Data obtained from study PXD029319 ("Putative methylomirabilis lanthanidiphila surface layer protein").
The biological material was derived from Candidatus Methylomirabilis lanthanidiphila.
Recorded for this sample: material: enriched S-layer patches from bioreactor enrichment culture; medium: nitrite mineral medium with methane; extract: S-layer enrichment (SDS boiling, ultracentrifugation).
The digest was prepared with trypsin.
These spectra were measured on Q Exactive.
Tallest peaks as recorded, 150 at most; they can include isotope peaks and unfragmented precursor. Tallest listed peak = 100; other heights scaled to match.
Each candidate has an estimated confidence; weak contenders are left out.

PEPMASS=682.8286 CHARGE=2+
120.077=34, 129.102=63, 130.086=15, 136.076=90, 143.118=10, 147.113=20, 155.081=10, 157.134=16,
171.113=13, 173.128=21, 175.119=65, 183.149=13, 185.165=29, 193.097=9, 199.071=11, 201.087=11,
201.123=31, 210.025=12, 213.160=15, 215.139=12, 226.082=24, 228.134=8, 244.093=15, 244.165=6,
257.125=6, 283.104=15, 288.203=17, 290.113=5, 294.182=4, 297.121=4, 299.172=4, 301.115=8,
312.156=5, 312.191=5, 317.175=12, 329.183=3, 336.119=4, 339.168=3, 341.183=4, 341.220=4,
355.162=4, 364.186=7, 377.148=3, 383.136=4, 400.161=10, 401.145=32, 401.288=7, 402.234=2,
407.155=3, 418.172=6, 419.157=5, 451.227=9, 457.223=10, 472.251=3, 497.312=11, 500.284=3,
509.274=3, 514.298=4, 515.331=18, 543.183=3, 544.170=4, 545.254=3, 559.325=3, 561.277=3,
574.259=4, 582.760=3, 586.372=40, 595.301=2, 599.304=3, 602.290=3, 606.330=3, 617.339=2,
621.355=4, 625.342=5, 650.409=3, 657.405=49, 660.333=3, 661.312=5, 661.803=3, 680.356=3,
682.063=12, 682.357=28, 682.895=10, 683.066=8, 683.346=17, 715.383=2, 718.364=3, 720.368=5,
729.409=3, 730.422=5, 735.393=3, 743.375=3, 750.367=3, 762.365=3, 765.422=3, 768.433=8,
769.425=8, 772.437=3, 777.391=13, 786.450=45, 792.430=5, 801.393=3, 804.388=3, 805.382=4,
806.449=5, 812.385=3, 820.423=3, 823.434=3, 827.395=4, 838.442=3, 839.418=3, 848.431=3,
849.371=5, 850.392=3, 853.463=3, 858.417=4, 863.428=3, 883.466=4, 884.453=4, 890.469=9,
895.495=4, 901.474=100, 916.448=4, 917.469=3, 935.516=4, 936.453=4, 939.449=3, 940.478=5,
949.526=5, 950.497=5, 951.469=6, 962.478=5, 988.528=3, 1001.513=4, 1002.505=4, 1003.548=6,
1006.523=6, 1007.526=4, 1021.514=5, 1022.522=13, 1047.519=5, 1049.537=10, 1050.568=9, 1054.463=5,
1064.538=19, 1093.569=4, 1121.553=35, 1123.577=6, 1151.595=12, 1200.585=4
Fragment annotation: y1 (175.119), y2 (288.203), y3 (401.288), y4 (515.331), y5 (586.372), y6 (657.405), y7 (786.450), y8 (901.474), y9 (1064.538), y10 (1121.553), y10^2 (561.277), b2 (244.093), b3 (301.115), y7-H2O (768.433), y7-NH3 (769.425), y8-H2O (883.466), y8-NH3 (884.453), y9-NH3 (1047.519), b2-H2O (226.082), b3-H2O (283.104), internal EA (201.087), internal NL (228.134), internal AAN (257.125), internal ANL (299.172), internal GYD (336.119), internal NLI (341.220), imm Y (136.076)
Interpretation: ENGYDEAANLIR, probability 99%
Chemical formula: C57H89N17O22
Monoisotopic mass: 1363.6368 Da
Mass error: +4.3 ppm
Explained intensity: 41%
Bonds covered: 10 of 11
Protein: Nitric-oxide reductase (MELA_02433, A0A564ZL32)
Residues whose order the peaks leave open: E1-N2